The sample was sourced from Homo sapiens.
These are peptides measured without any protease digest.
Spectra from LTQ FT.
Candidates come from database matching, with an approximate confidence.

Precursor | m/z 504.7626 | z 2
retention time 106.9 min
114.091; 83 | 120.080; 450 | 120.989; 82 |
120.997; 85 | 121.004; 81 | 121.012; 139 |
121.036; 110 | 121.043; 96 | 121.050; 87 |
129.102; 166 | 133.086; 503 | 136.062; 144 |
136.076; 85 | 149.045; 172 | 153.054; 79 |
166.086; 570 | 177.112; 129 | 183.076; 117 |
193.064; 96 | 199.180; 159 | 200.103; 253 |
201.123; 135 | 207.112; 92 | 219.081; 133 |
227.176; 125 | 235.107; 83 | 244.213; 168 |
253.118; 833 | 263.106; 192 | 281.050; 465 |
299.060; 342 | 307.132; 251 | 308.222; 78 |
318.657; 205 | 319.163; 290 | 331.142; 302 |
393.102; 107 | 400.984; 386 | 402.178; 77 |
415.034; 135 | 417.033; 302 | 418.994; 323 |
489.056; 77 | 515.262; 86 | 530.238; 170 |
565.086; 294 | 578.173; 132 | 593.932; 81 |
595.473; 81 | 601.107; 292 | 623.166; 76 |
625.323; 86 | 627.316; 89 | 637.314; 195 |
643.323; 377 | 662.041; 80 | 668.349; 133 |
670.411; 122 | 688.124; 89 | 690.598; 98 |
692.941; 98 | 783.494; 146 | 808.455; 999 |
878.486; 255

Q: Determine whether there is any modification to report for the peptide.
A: Negative.

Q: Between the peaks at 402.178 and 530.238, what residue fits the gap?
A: A residue mass of 128.059, that of glutamine (Q), matches the observed gap of 128.060.

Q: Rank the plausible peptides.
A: AQMAQILSF
Certainty: secure

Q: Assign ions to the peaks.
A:
166.086: y1
253.118: y2
200.103: b2
331.142: b3
402.178: b4
530.238: b5
643.323: b6
235.107: y2-H2O
183.076: b2-NH3
120.080: imm F

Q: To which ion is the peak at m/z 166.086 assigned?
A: Assignment for m/z 166.086: y1, i.e. the last residue (F), charge 1+.

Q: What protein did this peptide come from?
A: Serpin B6 (SERPINB6, P35237), residues 51 to 59.